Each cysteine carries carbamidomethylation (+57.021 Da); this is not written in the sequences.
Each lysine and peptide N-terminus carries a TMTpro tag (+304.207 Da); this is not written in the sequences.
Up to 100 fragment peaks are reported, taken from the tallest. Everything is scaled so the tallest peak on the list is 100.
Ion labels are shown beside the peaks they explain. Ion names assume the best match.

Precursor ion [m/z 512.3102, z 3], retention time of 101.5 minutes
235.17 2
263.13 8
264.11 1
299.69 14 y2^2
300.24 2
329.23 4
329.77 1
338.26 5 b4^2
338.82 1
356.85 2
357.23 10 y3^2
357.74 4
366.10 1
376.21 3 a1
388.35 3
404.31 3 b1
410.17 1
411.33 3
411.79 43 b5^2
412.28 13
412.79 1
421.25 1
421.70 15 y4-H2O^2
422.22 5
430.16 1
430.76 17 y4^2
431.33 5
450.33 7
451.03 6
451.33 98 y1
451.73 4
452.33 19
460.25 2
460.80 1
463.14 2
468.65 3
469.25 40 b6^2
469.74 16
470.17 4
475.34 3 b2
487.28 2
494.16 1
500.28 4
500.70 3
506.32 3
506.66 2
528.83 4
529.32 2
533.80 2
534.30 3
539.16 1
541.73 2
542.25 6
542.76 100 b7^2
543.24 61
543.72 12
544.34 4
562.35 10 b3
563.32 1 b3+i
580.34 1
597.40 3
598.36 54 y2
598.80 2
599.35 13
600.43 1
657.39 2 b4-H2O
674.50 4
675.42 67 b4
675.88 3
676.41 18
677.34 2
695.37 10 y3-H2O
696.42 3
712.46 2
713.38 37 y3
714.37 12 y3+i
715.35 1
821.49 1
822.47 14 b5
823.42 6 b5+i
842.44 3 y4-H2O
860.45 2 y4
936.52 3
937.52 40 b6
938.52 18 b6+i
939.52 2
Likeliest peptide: VASLFDFK, probability 99%
Mods: only the fixed ones | Share of listed intensity explained: 68% | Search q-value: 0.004 | Neutral mass: 1533.909 Da | Order not shown by the fragments: none

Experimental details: Source organism: Macaca mulatta. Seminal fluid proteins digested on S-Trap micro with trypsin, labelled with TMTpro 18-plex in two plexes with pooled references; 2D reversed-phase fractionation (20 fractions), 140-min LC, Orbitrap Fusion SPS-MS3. Conditions of this sample: run type: fraction series; material: seminal fluid; mixed conditions: pre-THC, moderate THC, heavy THC and post-discontinuation samples plus pooled reference. Enzymatic digestion was performed using trypsin. Instrument for these spectra: Orbitrap Fusion. Fragment tolerance: 0.5 m/z.